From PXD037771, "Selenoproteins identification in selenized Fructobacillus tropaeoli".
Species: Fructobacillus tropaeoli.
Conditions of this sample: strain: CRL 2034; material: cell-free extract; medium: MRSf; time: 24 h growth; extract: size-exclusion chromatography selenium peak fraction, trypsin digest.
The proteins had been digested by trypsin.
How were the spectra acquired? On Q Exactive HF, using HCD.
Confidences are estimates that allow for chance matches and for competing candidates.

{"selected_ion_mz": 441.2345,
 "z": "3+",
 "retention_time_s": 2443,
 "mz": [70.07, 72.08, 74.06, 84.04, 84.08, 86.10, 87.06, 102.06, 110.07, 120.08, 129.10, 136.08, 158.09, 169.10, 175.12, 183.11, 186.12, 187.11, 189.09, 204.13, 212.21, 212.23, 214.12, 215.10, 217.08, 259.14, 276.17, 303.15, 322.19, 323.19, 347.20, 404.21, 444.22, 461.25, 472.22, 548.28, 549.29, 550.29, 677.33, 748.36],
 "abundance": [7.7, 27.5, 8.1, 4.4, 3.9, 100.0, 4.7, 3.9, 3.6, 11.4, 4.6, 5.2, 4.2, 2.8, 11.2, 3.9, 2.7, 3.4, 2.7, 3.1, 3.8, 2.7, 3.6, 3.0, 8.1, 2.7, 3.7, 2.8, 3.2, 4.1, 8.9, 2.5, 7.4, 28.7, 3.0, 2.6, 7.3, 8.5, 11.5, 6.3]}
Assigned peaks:
74.06  immonium T
84.04  immonium E-H2O
86.10  immonium L/I
87.06  immonium N
102.06  immonium E
136.08  immonium Y
158.09  y1-NH3
175.12  y1
259.14  y2-NH3
276.17  y2
303.15  b2-NH3
323.19  y6²⁺
347.20  y3
444.22  y4-NH3
461.25  y4
677.33  b5
748.36  b6
Proposed peptide: YRIEDALNATR (0.99)
Mods: none | Chemical formula: C56H92N18O19 | Matched intensity: 63% | Bond coverage: 6 of 10 | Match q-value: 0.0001 | Protein: Chaperonin GroEL (groEL, A0A3F3GZF0) | Protein positions: 392-402 | Protein's organism: Fructobacillus tropaeoli | Order taken from the database: Y1-D5